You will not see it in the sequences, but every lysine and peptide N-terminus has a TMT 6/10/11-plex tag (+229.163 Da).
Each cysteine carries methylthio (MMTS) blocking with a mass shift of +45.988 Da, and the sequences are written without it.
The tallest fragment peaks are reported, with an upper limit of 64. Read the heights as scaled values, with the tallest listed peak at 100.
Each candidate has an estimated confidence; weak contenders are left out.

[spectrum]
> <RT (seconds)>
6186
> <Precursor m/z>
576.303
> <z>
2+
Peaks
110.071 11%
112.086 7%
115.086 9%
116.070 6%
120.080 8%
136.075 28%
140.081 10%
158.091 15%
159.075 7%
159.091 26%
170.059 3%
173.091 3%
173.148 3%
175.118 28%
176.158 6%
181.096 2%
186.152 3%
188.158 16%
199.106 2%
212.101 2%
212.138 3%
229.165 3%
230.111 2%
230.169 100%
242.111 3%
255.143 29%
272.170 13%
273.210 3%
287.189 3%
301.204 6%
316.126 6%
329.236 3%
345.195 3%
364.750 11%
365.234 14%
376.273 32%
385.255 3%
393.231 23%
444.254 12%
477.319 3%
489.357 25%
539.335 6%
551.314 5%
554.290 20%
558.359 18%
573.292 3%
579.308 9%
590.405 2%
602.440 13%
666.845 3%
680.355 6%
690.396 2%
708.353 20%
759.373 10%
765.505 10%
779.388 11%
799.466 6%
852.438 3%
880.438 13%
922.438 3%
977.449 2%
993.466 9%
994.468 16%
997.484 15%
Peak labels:
175.118 y_1
272.170 y_2
444.254 y_4
573.292 y_5
759.373 y_6
393.231 b_1
579.308 b_2
708.353 b_3
779.388 b_4
880.438 b_5
158.091 y_1-NH3
255.143 y_2-NH3
365.234 a_1
551.314 a_2
680.355 a_3
852.438 a_5
112.086 imm(R-NH3)
136.075 imm(Y)
159.091 imm(W)
230.169 intact tag
Potential peptides:
1. YWEATPR, 99%
Calculated monoisotopic mass: 1150.5974 Da
Bonds covered: 6 of 6
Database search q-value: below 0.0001
Protein: Nurim (Nrm, Q6MG14)
Protein's organism: Rattus norvegicus
Neutral mass: 1150.591 Da
Stretches of unproven order: none

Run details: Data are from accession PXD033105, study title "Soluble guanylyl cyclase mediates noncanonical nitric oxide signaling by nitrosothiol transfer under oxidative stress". The study's record names Mus musculus and Rattus norvegicus. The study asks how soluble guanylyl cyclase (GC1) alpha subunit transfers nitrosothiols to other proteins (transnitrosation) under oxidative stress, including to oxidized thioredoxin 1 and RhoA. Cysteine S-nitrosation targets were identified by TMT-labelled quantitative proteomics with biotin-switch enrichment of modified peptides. The protease here was trypsin. Instrument = Q Exactive HF.